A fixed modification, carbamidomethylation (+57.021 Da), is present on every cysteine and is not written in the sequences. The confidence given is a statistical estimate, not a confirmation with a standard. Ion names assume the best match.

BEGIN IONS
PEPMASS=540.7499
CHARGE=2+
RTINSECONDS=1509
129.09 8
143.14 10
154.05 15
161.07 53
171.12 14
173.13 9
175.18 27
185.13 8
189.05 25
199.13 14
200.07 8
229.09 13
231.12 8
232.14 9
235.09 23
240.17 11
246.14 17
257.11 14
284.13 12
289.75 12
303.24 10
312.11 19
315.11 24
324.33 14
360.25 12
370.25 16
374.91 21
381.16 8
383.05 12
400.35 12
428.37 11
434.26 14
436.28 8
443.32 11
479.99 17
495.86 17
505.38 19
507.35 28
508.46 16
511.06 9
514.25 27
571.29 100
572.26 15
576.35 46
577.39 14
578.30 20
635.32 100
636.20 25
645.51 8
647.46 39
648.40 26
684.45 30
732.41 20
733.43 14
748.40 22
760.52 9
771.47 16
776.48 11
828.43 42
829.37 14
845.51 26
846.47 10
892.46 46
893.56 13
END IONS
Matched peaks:
* 161.07 = a2
* 171.12 = b2-H2O
* 175.18 = y1
* 189.05 = b2
* 232.14 = y2
* 246.14 = b3
* 289.75 = y5++
* 315.11 = b4-H2O
* 360.25 = y3
* 374.91 = y7++
* 507.35 = y4
* 578.30 = y5
* 635.32 = y6
* 636.20 = y6 isotope
* 748.40 = y7
* 892.46 = y9
* 893.56 = y9 isotope
Possible sequences:
  GMGSLGAM(+15.99)QGR | 99%
Mods: oxidation on M8
Molecular formula: C41H73N15O15S2
Monoisotopic mass: 1079.4852 Da
Precursor error: +0.0 ppm
Matched intensity: 36%
Bond coverage: 9 of 10
From protein: Inosine-5'-monophosphate dehydrogenase (guaB, I7G4D6)
Stretches of unproven order: G1-M2

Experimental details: The sample was obtained from Mycolicibacterium smegmatis. Sample conditions: material: whole cells; medium: Middlebrook 7H9; time: mid-exponential phase (OD600 0.8); genotype: wild type. Proteins were subjected to digestion with trypsin. Instrument for these spectra: Orbitrap Fusion. Expect fragment mass errors of up to 0.5 m/z.